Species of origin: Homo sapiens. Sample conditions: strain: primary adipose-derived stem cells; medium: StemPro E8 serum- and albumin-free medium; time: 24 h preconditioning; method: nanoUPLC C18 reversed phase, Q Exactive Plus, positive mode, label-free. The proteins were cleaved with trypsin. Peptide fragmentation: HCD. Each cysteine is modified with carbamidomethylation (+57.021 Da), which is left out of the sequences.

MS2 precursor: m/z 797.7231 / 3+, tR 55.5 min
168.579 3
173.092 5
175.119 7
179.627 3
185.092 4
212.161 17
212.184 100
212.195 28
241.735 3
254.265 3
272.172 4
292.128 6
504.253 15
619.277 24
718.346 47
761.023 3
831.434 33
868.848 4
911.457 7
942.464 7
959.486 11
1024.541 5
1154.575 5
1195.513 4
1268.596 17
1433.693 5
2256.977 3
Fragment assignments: {"y1 +R": 175.119, "y4 +NSQ": 504.253, "y5 +D": 619.277, "y6 +V": 718.346, "y7 +I": 831.434, "y8 +Q": 959.486, "b2 +TA": 173.092, "b9": 911.457, "b10 +L": 1024.541, "b12 +ED": 1268.596, "y8-NH3": 942.464, "int. YQ": 292.128}
Potential peptides: {"TATQTGHTLLEDYQIVDNSQR at M+1": 0.90}
Backbone bonds with an ion: 10 of 20 | Protein's organism: Homo sapiens | Precursor neutral mass: 2390.147 Da (M+1 peak)